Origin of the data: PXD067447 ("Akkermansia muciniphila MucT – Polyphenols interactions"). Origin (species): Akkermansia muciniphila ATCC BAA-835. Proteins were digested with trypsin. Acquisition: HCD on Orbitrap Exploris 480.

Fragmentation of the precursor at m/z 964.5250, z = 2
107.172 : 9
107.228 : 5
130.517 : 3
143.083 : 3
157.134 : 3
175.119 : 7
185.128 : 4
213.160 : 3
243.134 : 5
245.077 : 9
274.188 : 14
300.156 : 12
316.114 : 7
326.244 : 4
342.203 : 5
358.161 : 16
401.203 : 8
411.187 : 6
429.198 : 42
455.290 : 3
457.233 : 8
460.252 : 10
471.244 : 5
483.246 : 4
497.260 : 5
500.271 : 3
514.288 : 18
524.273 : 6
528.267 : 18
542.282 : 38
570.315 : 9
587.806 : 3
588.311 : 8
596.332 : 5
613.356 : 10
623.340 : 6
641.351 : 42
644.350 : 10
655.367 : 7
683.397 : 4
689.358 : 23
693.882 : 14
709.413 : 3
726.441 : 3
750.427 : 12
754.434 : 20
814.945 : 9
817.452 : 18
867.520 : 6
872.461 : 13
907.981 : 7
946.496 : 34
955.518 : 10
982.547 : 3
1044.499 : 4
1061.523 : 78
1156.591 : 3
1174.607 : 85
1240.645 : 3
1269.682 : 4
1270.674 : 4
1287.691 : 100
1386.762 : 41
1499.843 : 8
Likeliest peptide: LADELVLLDEKTQGEVR
Confidence: 0.99
Chemical formula: C83H142N22O30
Calculated mass: 1927.0262 Da
Explained intensity: 91%
Backbone bonds with an ion: 15 of 16
From protein: ATP-dependent 6-phosphofructokinase (pfkA, B2UL30)
Taxon: Akkermansia muciniphila
Neutral mass: 1927.035 Da
What each peak is: y11 at 1287.691, y10 at 1174.607, y9 at 1061.523, b6 at 641.351, b4 at 429.198, y12 at 1386.762, b5 at 542.282, y8 at 946.496, y6 at 689.358, b7 at 754.434, y7 at 817.452, a5 at 514.288, int. DEL at 358.161, y12^2 at 693.882, y2 at 274.188, y15^2 at 872.461, b3 at 300.156, y13^2 at 750.427, y11^2 at 644.350, y4 at 460.252, a6 at 613.356, prec-H2O^2 at 955.518, y14^2 at 814.945, int. DE at 245.077, y5 at 588.311, y13 at 1499.843, a4 at 401.203, int. DELV at 457.233, y1 at 175.119, y16^2 at 907.981, int. ADE at 316.114, b6-H2O at 623.340, b8 at 867.520, b4-H2O at 411.187, b5-H2O at 524.273, int. LLDE at 471.244, int. EL at 243.134, int. ELV at 342.203, y11-NH3 at 1270.674, b2 at 185.128, y11-H2O at 1269.682, int. LVL at 326.244, y9-NH3 at 1044.499, b9 at 982.547, a2 at 157.134, int. LV at 213.160, int. ELVL at 455.290, a7 at 726.441, y10-H2O at 1156.591, y10^2 at 587.806